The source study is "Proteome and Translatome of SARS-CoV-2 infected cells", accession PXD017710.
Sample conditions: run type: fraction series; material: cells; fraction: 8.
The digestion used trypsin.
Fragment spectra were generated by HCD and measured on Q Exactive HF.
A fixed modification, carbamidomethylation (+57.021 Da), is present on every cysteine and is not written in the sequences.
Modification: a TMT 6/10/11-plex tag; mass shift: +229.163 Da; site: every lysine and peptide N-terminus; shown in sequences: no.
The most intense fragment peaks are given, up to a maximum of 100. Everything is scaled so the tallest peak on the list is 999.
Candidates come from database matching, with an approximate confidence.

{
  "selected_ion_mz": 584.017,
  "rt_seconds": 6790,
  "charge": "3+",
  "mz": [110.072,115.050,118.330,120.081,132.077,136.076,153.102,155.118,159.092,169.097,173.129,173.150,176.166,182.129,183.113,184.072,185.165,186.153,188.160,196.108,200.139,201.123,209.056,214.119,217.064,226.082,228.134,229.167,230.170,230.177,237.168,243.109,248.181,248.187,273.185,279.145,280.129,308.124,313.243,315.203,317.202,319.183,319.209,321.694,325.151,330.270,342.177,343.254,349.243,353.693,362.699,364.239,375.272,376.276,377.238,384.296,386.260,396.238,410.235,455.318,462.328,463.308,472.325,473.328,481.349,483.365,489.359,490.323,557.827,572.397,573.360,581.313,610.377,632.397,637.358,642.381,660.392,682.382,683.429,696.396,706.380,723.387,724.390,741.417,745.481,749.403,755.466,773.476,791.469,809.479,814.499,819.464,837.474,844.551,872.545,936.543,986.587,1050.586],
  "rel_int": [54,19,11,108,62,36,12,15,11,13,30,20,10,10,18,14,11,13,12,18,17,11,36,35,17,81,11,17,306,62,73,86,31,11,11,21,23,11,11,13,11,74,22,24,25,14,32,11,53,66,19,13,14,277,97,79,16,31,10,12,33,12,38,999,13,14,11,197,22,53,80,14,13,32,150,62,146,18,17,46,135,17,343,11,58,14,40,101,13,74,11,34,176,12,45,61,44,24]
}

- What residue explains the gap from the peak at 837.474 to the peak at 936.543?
  The observed gap, 99.069, agrees with the residue mass of valine (V), 99.068.

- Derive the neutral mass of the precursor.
  Mass (neutral) 1749.029 Da, computed as (m/z − 1.00728) × 3.

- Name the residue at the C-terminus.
  K, lysine.

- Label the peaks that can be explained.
  376.276 y1 +K | 473.328 y2 +P | 237.168 y2++ | 572.397 y3 +V | 814.499 y5 +NQ | 377.238 b1 +F | 490.323 b2 +L | 637.358 b3 +M[+15.9949] | 724.390 b4 +S | 837.474 b5 +L | 936.543 b6 +V | 1050.586 b7 +N | 455.318 y2-H2O | 683.429 y4-NH3 | 573.360 b3-CH4SO | 660.392 b4-CH4SO | 706.380 b4-H2O | 773.476 b5-CH4SO | 819.464 b5-H2O | 872.545 b6-CH4SO | 986.587 b7-CH4SO | 349.243 a1 | 462.328 a2 | 696.396 a4 | 809.479 a5 | 173.129 int. SL-CO | 183.113 int. SL-H2O | 200.139 int. QV-CO | 201.123 int. SL | 214.119 int. VN | 228.134 int. QV | 243.109 int. NQ | 342.177 int. VNQ | 120.081 immonium F | 230.170 tag ion

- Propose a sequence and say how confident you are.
  FLM[+15.9949]SLVNQVPK
Probability: 0.99

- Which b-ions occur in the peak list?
  b1, b2, b3, b4, b5, b6 and b7.

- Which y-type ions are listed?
  y1, y2, y3 and y5.